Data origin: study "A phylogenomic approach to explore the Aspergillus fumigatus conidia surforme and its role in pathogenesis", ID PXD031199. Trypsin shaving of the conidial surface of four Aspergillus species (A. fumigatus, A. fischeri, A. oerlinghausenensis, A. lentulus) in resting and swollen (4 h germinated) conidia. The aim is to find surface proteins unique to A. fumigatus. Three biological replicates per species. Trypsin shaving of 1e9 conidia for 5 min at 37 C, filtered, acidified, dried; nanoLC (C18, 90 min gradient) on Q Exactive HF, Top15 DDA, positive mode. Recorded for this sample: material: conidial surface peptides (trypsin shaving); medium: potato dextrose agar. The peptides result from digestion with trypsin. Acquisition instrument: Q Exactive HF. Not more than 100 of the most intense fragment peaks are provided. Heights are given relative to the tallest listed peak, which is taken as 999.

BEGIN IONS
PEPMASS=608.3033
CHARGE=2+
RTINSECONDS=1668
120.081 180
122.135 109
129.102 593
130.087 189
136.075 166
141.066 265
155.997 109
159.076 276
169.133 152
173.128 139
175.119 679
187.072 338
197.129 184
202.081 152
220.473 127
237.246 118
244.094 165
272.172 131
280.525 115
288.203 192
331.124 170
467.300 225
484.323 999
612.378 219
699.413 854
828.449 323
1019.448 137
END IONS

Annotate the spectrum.
159.076 = a2 | 169.133 = int(PV-CO) | 175.119 = y1 | 187.072 = b2 | 197.129 = int(PV) | 202.081 = int(SN) | 244.094 = int(NE) | 288.203 = y2 | 331.124 = int(SNE) | 467.300 = y4-NH3 | 484.323 = y4 | 612.378 = y5 | 699.413 = y6 | 828.449 = y7

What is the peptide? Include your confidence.
ADSNESQPVLR (confidence 99%)

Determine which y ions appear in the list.
y1, y2, y4, y5, y6 and y7.